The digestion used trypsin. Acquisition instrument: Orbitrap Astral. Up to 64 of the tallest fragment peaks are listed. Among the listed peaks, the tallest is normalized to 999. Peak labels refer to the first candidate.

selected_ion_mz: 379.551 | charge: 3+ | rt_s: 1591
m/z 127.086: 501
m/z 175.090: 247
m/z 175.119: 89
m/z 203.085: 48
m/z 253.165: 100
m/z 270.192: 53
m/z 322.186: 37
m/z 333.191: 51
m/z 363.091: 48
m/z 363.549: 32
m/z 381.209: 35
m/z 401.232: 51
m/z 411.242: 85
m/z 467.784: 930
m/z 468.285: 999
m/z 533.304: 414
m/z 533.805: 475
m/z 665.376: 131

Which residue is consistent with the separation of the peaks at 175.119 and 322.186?
The residue mass of phenylalanine (F) is 147.068, which matches the gap of 147.067.

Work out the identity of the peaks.
| m/z | ion |
|---|---|
| 175.090 | a2 |
| 175.119 | y1 |
| 203.085 | b2 |
| 270.192 | int. LR |
| 322.186 | y2 |
| 333.191 | y5 2+ |
| 401.232 | int. MLR |
| 411.242 | y6 2+ |
| 467.784 | y7 2+ |
| 468.285 | y7 2+ M+1 |
| 533.304 | y8 2+ |
| 533.805 | y8 2+ M+1 |
| 665.376 | y5 |

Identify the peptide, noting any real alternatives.
AMLRPFVFR (99%)

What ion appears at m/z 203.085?
That's b2 at m/z 203.085, in other words the first 2 residues (AM), charge 1+.

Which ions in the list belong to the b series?
b2.

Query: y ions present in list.
y1, y2, y5, y6, y7 and y8.

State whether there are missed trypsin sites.
Missed cleavages: none.